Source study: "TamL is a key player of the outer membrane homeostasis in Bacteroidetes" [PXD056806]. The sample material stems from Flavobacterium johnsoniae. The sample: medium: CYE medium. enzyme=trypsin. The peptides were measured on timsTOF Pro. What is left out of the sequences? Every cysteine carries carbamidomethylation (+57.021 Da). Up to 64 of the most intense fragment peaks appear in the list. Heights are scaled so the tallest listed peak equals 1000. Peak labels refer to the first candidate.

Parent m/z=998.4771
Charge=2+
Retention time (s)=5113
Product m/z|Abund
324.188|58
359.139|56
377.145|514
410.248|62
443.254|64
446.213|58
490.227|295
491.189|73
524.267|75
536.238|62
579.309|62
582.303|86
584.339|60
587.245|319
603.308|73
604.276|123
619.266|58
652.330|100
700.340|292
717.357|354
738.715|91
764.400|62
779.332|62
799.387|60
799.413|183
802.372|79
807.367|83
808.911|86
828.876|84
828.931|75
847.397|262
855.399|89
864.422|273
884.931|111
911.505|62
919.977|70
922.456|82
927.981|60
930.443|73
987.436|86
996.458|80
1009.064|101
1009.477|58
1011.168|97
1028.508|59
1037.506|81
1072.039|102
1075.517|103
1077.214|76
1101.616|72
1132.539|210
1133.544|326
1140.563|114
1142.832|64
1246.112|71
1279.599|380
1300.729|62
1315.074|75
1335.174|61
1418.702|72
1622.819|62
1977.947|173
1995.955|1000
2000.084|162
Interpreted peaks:
- 524.267: y4
- 652.330: y6 +AG
- 799.387: y7 +F
- 1075.517: y9 +FE
- 1132.539: y10 +G
- 1279.599: y11 +F
- 377.145: b3 +NDF
- 490.227: b4 +L
- 604.276: b5 +N
- 717.357: b6 +L
- 864.422: b7 +F
- 359.139: b3-H2O
- 587.245: b5-NH3
- 700.340: b6-NH3
- 847.397: b7-NH3
- 1995.955: p
Best match: NDFLNLFGFEFAGVDYK - 99%
Modified residues: none
Elemental formula: C96H130N20O27
Precursor error: -0.9 ppm
Explained intensity: 52%
Bond coverage: 9 of 16
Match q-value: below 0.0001
Stretches of unproven order: N1-F3, F9-E10, A12-G13, V14-K17